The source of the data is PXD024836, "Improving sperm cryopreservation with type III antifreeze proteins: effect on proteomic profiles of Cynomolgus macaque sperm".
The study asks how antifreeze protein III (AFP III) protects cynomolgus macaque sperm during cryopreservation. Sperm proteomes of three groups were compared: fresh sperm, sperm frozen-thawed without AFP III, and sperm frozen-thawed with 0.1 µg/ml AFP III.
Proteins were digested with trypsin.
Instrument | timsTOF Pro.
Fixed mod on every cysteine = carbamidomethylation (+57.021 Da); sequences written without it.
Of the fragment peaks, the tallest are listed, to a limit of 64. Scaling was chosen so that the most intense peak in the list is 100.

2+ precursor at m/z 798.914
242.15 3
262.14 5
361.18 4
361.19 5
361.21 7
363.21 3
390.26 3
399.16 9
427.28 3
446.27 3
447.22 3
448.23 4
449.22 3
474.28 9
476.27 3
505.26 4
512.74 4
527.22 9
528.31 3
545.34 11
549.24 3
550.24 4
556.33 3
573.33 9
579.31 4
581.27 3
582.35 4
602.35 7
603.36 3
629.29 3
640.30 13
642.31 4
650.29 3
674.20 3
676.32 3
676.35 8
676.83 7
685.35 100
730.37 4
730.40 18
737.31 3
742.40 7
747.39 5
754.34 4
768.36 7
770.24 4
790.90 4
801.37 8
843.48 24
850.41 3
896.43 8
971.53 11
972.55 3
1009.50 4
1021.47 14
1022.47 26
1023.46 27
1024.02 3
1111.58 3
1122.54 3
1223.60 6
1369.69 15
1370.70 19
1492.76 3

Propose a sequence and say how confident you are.
NLPDWQLQQLVDK, probability 0.99

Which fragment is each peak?
262.14 = y2; 361.21 = y3; 602.35 = y5; 730.40 = y6; 843.48 = y7; 579.31 = y9^2+; 1369.69 = y11; 685.35 = y11^2+; 754.34 = b6; 676.35 = y11-H2O^2+; 676.83 = y11-NH3^2+; 737.31 = b6-NH3; 850.41 = b7-NH3; 399.16 = int. PDW; 527.22 = int. PDWQ; 640.30 = int. PDWQL; 768.36 = int. PDWQLQ; 1370.70 = y11 isotope

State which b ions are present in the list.
b6.

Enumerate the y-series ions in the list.
y2, y3, y5, y6, y7, y9 and y11.

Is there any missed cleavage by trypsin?
None present.

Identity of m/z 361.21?
That's y3 at m/z 361.21, in other words the last 3 residues (VDK), charge 1+.